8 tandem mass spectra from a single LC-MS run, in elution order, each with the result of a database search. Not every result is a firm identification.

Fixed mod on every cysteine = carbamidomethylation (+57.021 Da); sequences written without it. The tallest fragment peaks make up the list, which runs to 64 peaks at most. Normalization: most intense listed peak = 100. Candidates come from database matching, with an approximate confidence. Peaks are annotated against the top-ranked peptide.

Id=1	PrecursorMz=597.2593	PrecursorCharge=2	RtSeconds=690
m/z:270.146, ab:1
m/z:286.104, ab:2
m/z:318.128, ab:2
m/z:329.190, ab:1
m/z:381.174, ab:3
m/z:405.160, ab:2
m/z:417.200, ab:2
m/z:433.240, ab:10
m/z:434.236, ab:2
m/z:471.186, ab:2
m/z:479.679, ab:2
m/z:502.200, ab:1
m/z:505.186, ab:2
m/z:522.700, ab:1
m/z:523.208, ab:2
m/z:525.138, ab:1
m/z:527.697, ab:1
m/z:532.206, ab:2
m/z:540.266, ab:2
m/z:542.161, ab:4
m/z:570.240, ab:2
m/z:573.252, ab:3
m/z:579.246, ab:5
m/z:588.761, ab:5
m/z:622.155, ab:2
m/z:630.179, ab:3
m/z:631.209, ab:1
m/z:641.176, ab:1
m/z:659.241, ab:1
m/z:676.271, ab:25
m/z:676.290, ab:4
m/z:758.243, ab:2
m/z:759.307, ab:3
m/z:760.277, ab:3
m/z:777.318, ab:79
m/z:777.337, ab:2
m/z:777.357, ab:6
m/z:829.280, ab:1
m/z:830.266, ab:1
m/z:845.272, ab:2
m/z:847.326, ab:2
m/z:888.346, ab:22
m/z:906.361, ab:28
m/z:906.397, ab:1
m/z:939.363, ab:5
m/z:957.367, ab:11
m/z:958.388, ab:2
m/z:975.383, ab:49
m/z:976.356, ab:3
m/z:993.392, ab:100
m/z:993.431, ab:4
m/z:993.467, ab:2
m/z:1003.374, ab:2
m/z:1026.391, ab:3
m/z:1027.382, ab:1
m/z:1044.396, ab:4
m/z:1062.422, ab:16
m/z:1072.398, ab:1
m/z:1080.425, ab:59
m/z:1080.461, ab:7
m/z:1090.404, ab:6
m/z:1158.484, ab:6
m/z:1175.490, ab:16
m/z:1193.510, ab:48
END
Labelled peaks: y4 at 433.240, y5 at 676.271, y6 at 777.318, y7 at 906.361, y8 at 993.392, y9 at 1080.425, b4 at 417.200, y5-NH3 at 659.241, y6-H2O at 759.307, y7-H2O at 888.346, y8-H2O at 975.383, y9-H2O at 1062.422, y9-NH3++ at 532.206, b3-H2O at 270.146, precursor at 1193.510, int SET at 318.128, int SSET at 405.160
First choice: LSSETY(+79.97)SQAK
Match confidence: 99%
Modifications: phosphorylation on Y6
Bond coverage: 6 of 9
Source protein: RNA cytosine C(5)-methyltransferase NSUN2 (NSUN2, Q08J23)
Protein positions: 641-650
Precursor neutral mass: 1192.504 Da

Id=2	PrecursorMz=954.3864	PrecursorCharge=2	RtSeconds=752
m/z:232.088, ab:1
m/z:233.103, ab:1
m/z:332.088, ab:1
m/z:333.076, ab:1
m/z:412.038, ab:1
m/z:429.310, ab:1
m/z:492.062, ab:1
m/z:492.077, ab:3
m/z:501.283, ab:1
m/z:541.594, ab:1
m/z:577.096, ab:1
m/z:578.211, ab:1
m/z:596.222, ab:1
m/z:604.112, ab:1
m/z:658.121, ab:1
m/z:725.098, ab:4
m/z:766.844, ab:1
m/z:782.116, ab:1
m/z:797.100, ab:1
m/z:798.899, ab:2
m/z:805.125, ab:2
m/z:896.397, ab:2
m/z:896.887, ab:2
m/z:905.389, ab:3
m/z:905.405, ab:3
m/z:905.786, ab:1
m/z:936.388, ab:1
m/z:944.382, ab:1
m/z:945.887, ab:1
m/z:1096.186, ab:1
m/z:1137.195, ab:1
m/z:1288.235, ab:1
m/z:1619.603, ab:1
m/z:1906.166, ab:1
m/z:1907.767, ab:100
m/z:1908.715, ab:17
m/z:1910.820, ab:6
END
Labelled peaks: b5 at 596.222, b15 at 1619.603, b5-H2O at 578.211, precursor-H3PO4++ at 905.405, precursor-NH3++ at 945.887, precursor at 1907.767
First choice: RQS(+79.97)SGSATNVAST(+79.97)PDNR
Match confidence: 15%
Runners-up: RQSS(+79.97)GSATNVAST(+79.97)PDNR, probability 10%; RQS(+79.97)SGSATNVAS(+79.97)TPDNR, probability 5%
Precursor neutral mass: 1906.758 Da

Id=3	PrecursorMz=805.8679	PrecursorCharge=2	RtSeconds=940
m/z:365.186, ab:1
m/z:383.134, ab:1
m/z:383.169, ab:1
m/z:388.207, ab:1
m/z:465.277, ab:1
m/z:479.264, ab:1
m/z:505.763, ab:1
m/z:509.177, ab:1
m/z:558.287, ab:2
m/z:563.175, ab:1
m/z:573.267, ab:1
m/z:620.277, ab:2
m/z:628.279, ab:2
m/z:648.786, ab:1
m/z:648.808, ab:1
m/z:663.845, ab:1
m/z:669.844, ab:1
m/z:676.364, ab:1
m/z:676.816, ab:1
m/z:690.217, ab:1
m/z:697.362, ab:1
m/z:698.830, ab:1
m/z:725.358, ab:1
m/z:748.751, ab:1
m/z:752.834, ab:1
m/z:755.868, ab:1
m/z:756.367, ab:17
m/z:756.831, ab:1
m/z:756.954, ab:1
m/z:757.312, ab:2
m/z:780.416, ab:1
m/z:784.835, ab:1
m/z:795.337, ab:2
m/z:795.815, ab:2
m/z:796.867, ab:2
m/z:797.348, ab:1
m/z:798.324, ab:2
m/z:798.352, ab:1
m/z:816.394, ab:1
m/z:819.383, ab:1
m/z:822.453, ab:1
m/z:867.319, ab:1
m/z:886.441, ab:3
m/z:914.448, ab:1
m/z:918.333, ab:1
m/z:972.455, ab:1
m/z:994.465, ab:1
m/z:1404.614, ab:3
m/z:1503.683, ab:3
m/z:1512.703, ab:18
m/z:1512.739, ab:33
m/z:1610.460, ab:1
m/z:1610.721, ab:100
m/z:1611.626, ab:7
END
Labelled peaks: y7 at 816.394, b6 at 795.337, b6-H3PO4 at 697.362, precursor-H2O++ at 796.867, precursor-NH3++ at 797.348, precursor at 1610.721
First choice: RKLS(+79.97)DDPCPVESK
Match confidence: 60%
Precursor neutral mass: 1609.721 Da

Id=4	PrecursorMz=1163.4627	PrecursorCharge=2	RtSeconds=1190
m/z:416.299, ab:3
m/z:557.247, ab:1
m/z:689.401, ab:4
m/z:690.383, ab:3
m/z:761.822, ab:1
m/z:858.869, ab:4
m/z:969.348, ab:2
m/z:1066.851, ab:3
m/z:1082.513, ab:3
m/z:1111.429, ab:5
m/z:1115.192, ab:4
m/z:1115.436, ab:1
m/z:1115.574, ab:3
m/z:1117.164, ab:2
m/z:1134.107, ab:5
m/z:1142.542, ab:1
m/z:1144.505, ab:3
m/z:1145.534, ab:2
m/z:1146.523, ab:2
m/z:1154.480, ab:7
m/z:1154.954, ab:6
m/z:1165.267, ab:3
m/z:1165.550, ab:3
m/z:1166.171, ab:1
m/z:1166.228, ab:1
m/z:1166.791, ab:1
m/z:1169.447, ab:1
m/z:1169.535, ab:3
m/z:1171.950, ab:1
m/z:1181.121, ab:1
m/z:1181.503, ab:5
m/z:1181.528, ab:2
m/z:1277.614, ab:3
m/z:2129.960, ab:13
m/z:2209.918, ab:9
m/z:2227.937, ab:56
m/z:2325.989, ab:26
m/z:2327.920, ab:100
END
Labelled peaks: y3 at 416.299, y6 at 689.401, b8 at 969.348, precursor-NH3++ at 1154.954
First choice: KDS(+79.97)NELSDS(+79.97)AGEEDSADLKR
Match confidence: 20%
Runners-up: KDS(+79.97)NELS(+79.97)DSAGEEDSADLKR, probability 15%; KDSNELS(+79.97)DS(+79.97)AGEEDSADLKR, probability 10%; KDS(+79.97)NELSDSAGEEDS(+79.97)ADLKR, probability 5%
Precursor neutral mass: 2324.911 Da

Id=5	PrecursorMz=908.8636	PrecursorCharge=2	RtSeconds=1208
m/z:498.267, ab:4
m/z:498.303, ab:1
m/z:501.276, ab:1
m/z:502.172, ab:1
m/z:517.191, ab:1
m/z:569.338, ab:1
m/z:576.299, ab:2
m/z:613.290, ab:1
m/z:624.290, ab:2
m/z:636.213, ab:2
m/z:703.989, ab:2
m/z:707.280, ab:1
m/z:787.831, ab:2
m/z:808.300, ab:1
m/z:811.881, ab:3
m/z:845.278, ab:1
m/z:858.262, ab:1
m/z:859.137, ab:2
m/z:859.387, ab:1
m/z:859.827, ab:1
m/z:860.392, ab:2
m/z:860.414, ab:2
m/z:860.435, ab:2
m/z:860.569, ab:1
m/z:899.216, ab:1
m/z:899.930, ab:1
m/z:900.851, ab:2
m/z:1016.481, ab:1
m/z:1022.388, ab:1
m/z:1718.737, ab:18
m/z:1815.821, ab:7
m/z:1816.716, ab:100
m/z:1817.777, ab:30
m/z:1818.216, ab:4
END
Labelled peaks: y4 at 498.267, y5 at 613.290, b6-NH3 at 707.280, precursor at 1816.716
First choice: RASIS(+79.97)EPSDT(+79.97)DPEPR
Match confidence: 20%
Runners-up: RAS(+79.97)ISEPSDT(+79.97)DPEPR, probability 15%; RASIS(+79.97)EPS(+79.97)DTDPEPR, probability 10%; RASISEPS(+79.97)DT(+79.97)DPEPR, probability 10%
Precursor neutral mass: 1815.713 Da

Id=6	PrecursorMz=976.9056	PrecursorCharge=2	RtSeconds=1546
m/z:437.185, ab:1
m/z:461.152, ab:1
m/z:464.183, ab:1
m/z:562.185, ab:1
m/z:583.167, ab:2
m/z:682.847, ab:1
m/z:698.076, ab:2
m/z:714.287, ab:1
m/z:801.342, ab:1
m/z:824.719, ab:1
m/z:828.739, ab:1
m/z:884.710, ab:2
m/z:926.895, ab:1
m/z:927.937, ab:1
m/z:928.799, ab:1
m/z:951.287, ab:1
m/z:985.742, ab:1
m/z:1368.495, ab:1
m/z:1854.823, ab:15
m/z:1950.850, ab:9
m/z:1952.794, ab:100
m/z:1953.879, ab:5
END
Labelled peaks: b7-H3PO4 at 714.287, precursor at 1952.794
First choice: ATS(+79.97)EEDVSIKS(+79.97)PICEK
Match confidence: 25%
Runners-up: AT(+79.97)SEEDVSIKS(+79.97)PICEK, probability 20%; ATSEEDVS(+79.97)IKS(+79.97)PICEK, probability 10%
Precursor neutral mass: 1951.797 Da

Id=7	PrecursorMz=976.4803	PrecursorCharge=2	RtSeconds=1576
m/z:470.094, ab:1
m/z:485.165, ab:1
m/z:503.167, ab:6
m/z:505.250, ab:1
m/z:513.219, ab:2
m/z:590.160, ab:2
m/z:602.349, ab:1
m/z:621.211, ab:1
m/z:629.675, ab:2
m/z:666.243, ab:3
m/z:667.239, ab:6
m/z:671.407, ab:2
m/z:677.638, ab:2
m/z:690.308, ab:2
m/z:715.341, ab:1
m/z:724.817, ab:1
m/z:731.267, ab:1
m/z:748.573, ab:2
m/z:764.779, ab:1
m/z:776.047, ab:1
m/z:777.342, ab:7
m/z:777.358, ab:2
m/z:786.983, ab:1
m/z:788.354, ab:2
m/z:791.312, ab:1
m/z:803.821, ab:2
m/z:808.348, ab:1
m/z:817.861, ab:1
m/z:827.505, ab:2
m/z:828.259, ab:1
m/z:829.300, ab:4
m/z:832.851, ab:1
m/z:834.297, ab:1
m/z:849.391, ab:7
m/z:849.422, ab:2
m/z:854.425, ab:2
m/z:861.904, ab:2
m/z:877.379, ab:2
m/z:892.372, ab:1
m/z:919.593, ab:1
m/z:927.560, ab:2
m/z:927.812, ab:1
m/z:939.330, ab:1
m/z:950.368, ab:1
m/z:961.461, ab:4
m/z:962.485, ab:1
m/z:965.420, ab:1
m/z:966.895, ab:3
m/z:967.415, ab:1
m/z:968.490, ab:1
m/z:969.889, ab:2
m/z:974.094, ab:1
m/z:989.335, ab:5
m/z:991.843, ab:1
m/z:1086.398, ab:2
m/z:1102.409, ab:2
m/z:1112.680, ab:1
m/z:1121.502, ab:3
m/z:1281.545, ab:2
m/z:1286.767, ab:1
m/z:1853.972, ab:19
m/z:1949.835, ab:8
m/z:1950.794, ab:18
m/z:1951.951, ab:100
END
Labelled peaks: y6 at 671.407, y7 at 827.505, y10 at 1112.680, b8 at 939.330, b11 at 1281.545, b13-NH3++ at 724.817, b16-H3PO4++ at 854.425, precursor at 1951.951
First choice: S(+79.97)QEGTQEVSVRPSVIQK
Match confidence: 80%
Runners-up: SQEGT(+79.97)QEVSVRPSVIQK, probability 10%
Source protein: DBF4-type zinc finger-containing protein 2 (ZDBF2, Q9HCK1)
Protein positions: 124-140
Precursor neutral mass: 1950.946 Da

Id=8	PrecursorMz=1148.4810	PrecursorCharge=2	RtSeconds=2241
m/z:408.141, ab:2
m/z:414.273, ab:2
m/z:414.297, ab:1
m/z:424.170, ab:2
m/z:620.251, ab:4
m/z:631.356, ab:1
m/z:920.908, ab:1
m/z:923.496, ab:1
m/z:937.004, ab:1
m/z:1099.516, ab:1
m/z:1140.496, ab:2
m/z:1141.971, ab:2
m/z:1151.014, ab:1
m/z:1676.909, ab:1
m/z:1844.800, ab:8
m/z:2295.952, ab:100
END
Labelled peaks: y4 at 414.273, y16 at 1844.800, b6 at 620.251, precursor at 2295.952
First choice: GCAYPAPY(+79.97)LDEYGETDPGLK
Match confidence: 25%
Runners-up: GCAYPAPYLDEYGET(+79.97)DPGLK, probability 20%; GCAYPAPYLDEY(+79.97)GETDPGLK, probability 15%
Precursor neutral mass: 2294.947 Da

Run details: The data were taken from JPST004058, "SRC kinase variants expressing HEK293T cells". The biological material was derived from Homo sapiens. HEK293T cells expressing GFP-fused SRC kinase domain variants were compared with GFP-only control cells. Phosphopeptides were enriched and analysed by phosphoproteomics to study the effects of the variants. Digestion: trypsin.